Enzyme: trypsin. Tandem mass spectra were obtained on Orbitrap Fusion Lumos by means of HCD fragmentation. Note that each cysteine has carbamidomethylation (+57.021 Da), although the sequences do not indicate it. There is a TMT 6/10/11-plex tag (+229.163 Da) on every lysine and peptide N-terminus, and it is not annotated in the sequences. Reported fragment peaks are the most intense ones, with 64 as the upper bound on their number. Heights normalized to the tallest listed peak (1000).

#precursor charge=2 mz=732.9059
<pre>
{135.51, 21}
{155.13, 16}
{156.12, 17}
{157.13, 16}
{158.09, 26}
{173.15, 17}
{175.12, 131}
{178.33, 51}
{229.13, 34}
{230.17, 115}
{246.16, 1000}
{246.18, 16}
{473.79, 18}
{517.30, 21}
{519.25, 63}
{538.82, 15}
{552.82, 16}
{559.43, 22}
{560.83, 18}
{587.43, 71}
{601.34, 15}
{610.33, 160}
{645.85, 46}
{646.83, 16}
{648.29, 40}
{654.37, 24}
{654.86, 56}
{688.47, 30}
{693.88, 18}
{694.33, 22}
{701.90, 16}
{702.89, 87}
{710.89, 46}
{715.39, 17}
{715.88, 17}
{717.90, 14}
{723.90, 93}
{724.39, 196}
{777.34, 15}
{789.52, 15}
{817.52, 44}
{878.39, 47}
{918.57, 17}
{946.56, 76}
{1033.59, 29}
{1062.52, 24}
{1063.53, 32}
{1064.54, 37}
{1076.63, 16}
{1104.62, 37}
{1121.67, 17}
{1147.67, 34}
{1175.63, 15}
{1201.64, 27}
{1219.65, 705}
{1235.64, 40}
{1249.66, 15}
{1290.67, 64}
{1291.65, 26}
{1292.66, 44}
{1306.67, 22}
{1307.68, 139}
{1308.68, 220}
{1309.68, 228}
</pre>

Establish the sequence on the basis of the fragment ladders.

Taking the precursor at m/z 732.9059 with its charge of 2+, we get a neutral mass of 1463.797 Da.

y series, read from the C-terminus, beginning at water plus a proton (19.018):
y1 175.12: +156.10 = R
y2 246.16: +71.04 = A
y? 519.25: +273.09 = residues not identified by this step
y? 648.29: +129.04 = E
y? 777.34: +129.05 = E
y? 878.39: +101.05 = T
MH+ - last y ion: 586.41 = K(+229.16) with the terminal +229.16

The b ladder begins at 1.007 (a proton) and is read from the N-terminus:
b1 587.43: +586.42 = K(+229.16) with the terminal +229.16
b2 688.47: +101.04 = T
b3 817.52: +129.05 = E
b4 946.56: +129.04 = E
b5 1033.59: +87.03 = S
b6 1104.62: +71.03 = A
b7 1219.65: +115.03 = D
Whole peptide (MH+, less water) minus the last b ion: 227.14 = a gap consistent with A + R, or L/I + N, or Q + V

The peptide assignment is KTEESADAR, for which the calculated mass is 1463.799 Da.

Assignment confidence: high
Interpreted peaks: y1-NH3 (158.09), y1 (175.12), y2-NH3 (229.13), whole tag (230.17), y2 (246.16), b4²⁺ (473.79), b5²⁺ (517.30), y5 (519.25), b6²⁺ (552.82), a1 (559.43), b1 (587.43), b7²⁺ (610.33), b8²⁺ (645.85), y6 (648.29), b2 (688.47), prec-H2O²⁺ (723.90), prec-NH3²⁺ (724.39), y7 (777.34), a3 (789.52), b3 (817.52), y8 (878.39), a4 (918.57), b4 (946.56), b5 (1033.59), a6 (1076.63), b6 (1104.62), b7-H2O (1201.64), b7 (1219.65)